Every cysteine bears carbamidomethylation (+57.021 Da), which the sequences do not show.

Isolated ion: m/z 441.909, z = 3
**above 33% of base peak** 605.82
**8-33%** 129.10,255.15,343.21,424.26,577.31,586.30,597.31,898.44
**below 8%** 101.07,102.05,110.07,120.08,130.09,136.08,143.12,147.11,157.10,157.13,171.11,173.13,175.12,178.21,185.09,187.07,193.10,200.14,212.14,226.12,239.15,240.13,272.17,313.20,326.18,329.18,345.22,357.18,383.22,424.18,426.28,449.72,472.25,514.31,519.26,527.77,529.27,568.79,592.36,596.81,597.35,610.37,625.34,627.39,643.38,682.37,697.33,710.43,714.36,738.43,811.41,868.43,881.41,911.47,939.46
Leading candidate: no confident match
Measured neutral mass: 1322.705 Da

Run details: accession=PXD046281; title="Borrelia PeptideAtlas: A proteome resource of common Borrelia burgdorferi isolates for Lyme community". This one is from Borreliella burgdorferi. Recorded for this sample: run type: fraction series; strain: B31-5A4; extract: total proteome, high pH reversed-phase fractionation; fraction: fraction 7.